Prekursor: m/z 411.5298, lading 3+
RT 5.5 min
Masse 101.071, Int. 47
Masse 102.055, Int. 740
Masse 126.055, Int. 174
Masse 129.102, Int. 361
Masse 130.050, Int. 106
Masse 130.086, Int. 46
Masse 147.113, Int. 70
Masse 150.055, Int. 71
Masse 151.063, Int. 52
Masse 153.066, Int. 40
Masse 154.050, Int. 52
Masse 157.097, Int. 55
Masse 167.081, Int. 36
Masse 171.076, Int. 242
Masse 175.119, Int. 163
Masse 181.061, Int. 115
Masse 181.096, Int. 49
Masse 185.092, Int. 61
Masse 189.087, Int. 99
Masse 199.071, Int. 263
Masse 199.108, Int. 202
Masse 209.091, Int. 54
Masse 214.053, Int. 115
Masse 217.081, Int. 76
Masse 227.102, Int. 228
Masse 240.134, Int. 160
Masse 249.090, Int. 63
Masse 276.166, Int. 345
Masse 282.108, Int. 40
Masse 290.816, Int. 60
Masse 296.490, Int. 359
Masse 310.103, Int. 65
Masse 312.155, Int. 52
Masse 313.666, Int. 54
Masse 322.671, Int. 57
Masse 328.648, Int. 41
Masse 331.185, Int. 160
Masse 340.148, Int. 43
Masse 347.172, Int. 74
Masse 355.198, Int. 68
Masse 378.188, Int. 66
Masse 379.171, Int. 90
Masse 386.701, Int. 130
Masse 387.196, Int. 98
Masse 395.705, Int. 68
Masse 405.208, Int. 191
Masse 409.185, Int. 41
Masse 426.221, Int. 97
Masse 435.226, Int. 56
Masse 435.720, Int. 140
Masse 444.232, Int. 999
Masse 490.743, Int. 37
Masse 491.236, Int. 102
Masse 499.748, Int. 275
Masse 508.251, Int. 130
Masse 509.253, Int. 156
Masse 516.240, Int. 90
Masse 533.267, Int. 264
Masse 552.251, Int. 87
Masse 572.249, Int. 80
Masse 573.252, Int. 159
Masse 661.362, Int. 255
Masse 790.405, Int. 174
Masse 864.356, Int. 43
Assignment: ESEPEKQETR
Reliability: very strong, 99%
Elemental formula: C49H81N15O22 | Theoretical neutral mass: 1231.5681 Da | Precursor mass error: -0.4 ppm | Protein: Cullin family profile domain-containing protein (AXG93_1175s1200, A0A176VMM1) | Protein positions: 656-665 | Species: Marchantia polymorpha | Precursor neutral mass: 1231.568 Da | Residues whose order the peaks leave open: E1-S2
Identified fragments:
mz,ion
444.232,y7^2+
102.055,a1
296.490,y7^3+
276.166,y2
499.748,y8-18^2+
533.267,y4
199.071,b2-18
661.362,y5
227.102,int EP
199.108,int EP-28
405.208,y3
790.405,y6
175.119,y1
331.185,y5^2+
435.720,y7-17^2+
386.701,y6-18^2+
189.087,a2
387.196,y3-18
516.240,y4-17
217.081,b2
395.705,y6^2+
355.198,int PEK
322.671,y5-17^2+
435.226,y7-18^2+
209.091,int EP-18
101.071,Q immonium

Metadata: The specimen is from Marchantia polymorpha. Experimental condition: run type: fraction series; material: thallus with rhizoids; pooled conditions: Tak-1, Tak-2, Mpfer-1, Mpmri-1; extract: strong cation exchange fractionation; fraction: SCX fraction 5. The proteins underwent trypsin digestion. Peptides were fragmented with HCD and the spectra were recorded on Q Exactive Plus.